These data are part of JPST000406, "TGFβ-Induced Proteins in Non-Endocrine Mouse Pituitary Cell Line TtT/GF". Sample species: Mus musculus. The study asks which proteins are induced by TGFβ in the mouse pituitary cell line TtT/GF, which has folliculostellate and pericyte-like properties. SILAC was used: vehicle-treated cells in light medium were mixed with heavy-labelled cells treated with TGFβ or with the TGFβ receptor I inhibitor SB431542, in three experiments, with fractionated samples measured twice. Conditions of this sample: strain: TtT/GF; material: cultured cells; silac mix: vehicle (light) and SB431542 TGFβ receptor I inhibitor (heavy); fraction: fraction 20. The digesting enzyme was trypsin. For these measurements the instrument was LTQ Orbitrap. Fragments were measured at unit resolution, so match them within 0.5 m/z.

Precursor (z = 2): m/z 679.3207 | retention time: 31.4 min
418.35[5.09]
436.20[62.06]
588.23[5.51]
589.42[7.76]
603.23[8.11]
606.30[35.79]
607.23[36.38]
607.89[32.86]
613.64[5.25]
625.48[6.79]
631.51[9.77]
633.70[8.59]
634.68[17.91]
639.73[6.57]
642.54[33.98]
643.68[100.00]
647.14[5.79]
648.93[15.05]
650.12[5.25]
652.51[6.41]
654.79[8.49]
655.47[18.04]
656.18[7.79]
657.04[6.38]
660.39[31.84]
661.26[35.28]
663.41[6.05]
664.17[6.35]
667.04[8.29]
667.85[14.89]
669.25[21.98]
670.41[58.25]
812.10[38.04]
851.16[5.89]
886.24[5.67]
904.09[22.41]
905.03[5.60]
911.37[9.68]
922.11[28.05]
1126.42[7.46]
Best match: C(+57.02)ASQVGM(+15.99)TAPGTR(+6.02), 99%
PTMs: carbamidomethylation on C1, oxidation on M7 and a heavy SILAC label on R13; Molecular formula: C46[13C]6H90N18O20S2; Monoisotopic mass: 1356.6221 Da; Precursor mass error: +3.5 ppm; Matched intensity: 37%; Cleavages seen: 7 of 12; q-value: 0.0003; Source protein: Calponin-2 (Cnn2, Q08093); Neutral mass: 1356.627 Da
Peak identities: 436.20 = y4 | 607.89 = y6 | 812.10 = y8 | 911.37 = y9 | 1126.42 = y11 | 603.23 = b6 | 851.16 = b8 | 922.11 = b9 | 904.09 = b9-18 | 670.41 = precursor-18^2+ | 905.03 = b9-18 M+1